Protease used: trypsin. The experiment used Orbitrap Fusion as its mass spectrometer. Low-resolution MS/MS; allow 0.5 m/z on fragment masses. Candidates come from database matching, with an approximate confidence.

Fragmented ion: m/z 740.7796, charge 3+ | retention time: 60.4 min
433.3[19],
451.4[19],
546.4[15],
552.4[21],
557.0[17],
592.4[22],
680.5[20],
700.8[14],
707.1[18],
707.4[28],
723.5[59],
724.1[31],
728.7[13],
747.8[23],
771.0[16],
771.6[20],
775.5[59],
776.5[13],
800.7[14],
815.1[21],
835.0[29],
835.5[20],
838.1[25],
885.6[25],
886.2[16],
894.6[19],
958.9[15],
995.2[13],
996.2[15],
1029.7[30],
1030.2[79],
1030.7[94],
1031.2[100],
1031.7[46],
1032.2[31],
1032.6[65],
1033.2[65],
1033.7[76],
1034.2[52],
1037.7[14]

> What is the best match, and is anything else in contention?
[+304.2071]-QINDYVAK[+304.2071]QTK[+304.2071]
ID confidence: 0.99
Next best: none found

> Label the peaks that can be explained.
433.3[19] b1+,
451.4[19] y1+,
546.4[15] b2+,
552.4[21] y2+,
557.0[17] y4++,
592.4[22] y5++,
680.5[20] y3+,
700.8[14] unknown,
707.1[18] unknown,
707.4[28] unknown,
723.5[59] y7++,
724.1[31] unknown,
728.7[13] unknown,
747.8[23] unknown,
771.0[16] b8++,
771.6[20] unknown,
775.5[59] b4+,
776.5[13] b4+ 13C,
800.7[14] unknown,
815.1[21] unknown,
835.0[29] b9++,
835.5[20] unknown,
838.1[25] y9++,
885.6[25] b10++ or y10-H2O++,
886.2[16] unknown,
894.6[19] y10++,
958.9[15] unknown,
995.2[13] unknown,
996.2[15] unknown,
1029.7[30] unknown,
1030.2[79] unknown,
1030.7[94] unknown,
1031.2[100] unknown,
1031.7[46] unknown,
1032.2[31] unknown,
1032.6[65] unknown,
1033.2[65] unknown,
1033.7[76] unknown,
1034.2[52] unknown,
1037.7[14] b6+

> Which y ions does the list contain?
y1, y2, y3, y4, y5, y7, y9 and y10.

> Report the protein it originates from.
Serpin family A member 5 (SERPINA5, A0A5F8AF89), residues 274 to 284; it is shared, with other genes numbering 2.

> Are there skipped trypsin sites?
The sequence shows 1: after K8.

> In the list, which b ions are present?
b1, b2, b4, b6, b8 and b9.